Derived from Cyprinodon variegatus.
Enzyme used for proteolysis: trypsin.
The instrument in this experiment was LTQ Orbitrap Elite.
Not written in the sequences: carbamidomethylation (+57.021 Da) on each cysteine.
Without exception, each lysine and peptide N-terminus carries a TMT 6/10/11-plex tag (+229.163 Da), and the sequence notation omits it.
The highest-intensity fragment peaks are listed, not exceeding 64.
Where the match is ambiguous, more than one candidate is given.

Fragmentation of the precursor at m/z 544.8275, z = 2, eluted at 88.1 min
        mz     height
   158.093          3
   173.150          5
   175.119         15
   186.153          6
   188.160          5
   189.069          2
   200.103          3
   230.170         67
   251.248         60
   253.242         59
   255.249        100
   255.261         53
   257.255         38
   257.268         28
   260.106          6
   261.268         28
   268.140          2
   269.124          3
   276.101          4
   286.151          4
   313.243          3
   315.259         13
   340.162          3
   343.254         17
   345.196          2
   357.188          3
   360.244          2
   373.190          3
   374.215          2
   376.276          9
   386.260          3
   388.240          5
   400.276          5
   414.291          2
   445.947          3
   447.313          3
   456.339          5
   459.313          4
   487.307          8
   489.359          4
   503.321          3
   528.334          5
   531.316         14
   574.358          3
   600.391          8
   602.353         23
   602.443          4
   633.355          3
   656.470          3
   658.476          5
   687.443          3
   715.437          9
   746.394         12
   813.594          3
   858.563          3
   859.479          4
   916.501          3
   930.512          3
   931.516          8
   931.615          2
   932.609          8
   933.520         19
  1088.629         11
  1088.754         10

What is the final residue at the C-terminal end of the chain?
Arginine (R).

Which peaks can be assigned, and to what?
175.119 y1 +R
374.215 y3 +AQ
345.196 y6++ +MAI
746.394 y7 +G
343.254 b1 +I
400.276 b2 +G
531.316 b3 +M
602.353 b4 +A
715.437 b5 +I
158.093 y1-NH3
286.151 y2-NH3
357.188 y3-NH3
315.259 a1
503.321 a3
574.358 a4
687.443 a5
230.170 intact tag

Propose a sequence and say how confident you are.
- IGMAIAQR (almost certain)